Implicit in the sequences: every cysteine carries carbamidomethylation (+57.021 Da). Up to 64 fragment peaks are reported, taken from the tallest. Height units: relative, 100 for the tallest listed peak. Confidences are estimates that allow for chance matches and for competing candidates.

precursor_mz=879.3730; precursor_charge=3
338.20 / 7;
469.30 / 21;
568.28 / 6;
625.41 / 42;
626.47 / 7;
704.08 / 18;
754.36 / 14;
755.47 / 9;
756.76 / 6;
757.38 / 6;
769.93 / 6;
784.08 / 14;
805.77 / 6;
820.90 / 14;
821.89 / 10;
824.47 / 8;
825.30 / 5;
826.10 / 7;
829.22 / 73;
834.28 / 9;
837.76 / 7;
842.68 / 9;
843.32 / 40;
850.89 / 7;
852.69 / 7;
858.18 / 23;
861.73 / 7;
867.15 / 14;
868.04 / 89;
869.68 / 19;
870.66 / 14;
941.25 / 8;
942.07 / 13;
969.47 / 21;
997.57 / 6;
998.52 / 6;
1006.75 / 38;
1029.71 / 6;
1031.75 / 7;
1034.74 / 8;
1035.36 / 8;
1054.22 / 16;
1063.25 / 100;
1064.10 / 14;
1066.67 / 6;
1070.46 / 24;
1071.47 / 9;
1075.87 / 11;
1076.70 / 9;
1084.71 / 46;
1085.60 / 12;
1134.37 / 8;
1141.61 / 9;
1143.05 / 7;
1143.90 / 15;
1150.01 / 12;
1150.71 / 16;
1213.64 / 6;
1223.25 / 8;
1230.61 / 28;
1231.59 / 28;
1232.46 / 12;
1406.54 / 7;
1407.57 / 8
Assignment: FGFCPM(+15.99)AAHEEICTTNEGVMYR
Chance of being right: 75%
Other contenders: FGFCP(+15.99)MAAHEEICTTNEGVMYR (prob. 20%)
Source protein: Fibronectin (FN1, P02751)
Neutral mass: 2635.097 Da
Peak identities, taking the likeliest candidate: y2 338.20 | y3 469.30 | y4 568.28 | y5 625.41 | y5 isotope 626.47 | b12²⁺ 704.08 | y6 754.36 | y6 isotope 755.47 | b13²⁺ 784.08 | b14²⁺ 834.28 | y16²⁺ 941.25 | b16²⁺ 942.07 | y8 969.47 | b17-H2O²⁺ 997.57 | b17²⁺ 1006.75 | b9 1035.36 | y18-H2O²⁺ 1054.22 | y18²⁺ 1063.25 | y9 1070.46 | y9 isotope 1071.47 | b19²⁺ 1084.71 | y19²⁺ 1143.05 | b20²⁺ 1150.01 | y10-NH3 1213.64 | y10 1230.61 | b21²⁺ 1231.59 | b12 1406.54 | b12 isotope 1407.57

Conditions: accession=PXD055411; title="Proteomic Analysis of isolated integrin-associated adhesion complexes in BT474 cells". The sample is from Homo sapiens. Sample conditions: strain: BT474; material: isolated integrin-associated adhesion complexes. Spectra from LTQ FT. Low-resolution MS/MS; allow 0.5 m/z on fragment masses.